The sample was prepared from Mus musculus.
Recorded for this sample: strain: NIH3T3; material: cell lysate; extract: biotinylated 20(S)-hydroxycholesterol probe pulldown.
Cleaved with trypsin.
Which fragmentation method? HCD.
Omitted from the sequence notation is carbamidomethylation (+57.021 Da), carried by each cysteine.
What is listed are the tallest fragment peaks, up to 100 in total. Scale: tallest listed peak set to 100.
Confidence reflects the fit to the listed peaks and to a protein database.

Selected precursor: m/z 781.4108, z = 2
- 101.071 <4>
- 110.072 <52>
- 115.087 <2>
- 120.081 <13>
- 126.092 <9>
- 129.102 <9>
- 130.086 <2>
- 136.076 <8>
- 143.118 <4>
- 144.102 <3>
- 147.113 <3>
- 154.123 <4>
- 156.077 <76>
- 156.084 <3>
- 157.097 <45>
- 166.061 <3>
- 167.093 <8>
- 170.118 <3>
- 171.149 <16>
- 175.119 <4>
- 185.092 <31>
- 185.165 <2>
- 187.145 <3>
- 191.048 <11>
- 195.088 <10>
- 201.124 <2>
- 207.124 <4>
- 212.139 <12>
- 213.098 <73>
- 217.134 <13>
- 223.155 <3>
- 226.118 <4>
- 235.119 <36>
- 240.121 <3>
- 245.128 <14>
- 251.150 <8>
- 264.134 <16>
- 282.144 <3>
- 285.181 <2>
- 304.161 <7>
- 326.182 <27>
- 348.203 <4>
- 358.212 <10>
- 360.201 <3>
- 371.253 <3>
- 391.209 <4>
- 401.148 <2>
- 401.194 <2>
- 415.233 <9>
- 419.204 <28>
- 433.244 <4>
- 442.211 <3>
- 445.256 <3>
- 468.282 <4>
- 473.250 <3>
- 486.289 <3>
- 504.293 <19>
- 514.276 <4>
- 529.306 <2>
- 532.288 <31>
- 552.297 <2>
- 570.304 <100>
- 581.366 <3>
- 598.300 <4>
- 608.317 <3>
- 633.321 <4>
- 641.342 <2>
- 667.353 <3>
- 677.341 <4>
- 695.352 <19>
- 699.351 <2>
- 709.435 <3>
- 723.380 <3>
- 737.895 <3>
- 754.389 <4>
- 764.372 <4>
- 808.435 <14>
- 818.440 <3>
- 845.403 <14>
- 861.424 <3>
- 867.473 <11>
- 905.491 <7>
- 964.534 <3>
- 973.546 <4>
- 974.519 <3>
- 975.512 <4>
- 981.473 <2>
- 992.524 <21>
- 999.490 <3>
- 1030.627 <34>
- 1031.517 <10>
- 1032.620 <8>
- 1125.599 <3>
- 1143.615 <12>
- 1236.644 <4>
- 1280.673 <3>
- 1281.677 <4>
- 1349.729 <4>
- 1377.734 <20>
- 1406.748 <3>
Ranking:
- SPPHIYSPIPFLGH (high)
Modifications: none
Formula: C76H108N18O18
Monoisotopic mass: 1560.8089 Da
Bond coverage: 11 of 13
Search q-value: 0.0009
Protein: Lanosterol 14-alpha demethylase (Cyp51a1, Q8K0C4)
Protein positions: 60-73
Organism: Mus musculus
Neutral mass: 1560.807 Da
Cleavage: one end was not made by the enzyme
Order not fixed by the main ion series: S7-I9
Fragment matches:
mz,ion
110.072,imm. H
120.081,imm. F
136.076,imm. Y
156.077,y1
157.097,a2
185.092,b2
195.088,y2-H2O
207.124,int PH-CO
213.098,y2
217.134,int PF-CO
223.155,int HI-CO
235.119,int PH
245.128,int PF
251.150,int HI
264.134,b3-H2O
282.144,b3
326.182,y3
348.203,int PHI
358.212,int IPF
391.209,a4
401.194,b4-H2O
415.233,int PFLG
419.204,b4
445.256,int PPHI
473.250,y4
504.293,a5
514.276,b5-H2O
532.288,b5
570.304,y5
598.300,int PHIYS
608.317,int PPHIY
667.353,a6
677.341,b6-H2O
695.352,b6
737.895,y13^2+
764.372,b7-H2O
861.424,b8-H2O
867.473,y8
974.519,b9-H2O
992.524,b9
1143.615,y10
1236.644,b11
1280.673,y11
1281.677,y11 13C
1349.729,b12
1377.734,y12
1406.748,b13